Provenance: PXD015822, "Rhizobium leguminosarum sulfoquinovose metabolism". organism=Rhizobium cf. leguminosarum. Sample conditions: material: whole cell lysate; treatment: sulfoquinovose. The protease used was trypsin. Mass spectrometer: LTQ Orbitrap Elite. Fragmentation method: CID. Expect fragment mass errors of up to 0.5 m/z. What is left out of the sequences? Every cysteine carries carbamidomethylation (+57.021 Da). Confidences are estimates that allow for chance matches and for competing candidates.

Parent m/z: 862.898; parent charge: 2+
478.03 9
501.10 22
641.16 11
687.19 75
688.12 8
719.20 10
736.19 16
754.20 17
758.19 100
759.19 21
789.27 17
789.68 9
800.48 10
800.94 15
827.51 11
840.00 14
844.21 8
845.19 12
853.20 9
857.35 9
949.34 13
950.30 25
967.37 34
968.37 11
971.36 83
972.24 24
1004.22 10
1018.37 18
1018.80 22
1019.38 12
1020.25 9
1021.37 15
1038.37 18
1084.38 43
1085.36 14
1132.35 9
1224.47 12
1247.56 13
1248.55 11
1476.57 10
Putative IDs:
1. TFNDYINVAGEYYR	almost certain
Chemical formula: C79H109N19O25
Share of listed intensity explained: 76%
Order not shown by the fragments: T1-F2, N3-D4, G10-E11, Y12-R14
Fragment ions: {"478.03": "b4", "501.10": "y3", "641.16": "b5", "687.19": "y5", "688.12": "y5 13C", "736.19": "b6-H2O", "754.20": "b6", "758.19": "y6", "759.19": "y6 13C", "857.35": "y7", "949.34": "b8-H2O", "950.30": "b8-NH3", "967.37": "b8", "968.37": "b8 13C", "971.36": "y8", "972.24": "y8 13C", "1021.37": "b9-NH3", "1038.37": "b9", "1084.38": "y9", "1085.36": "y9 13C", "1224.47": "b11", "1247.56": "y10", "1248.55": "y10 13C", "1476.57": "y12"}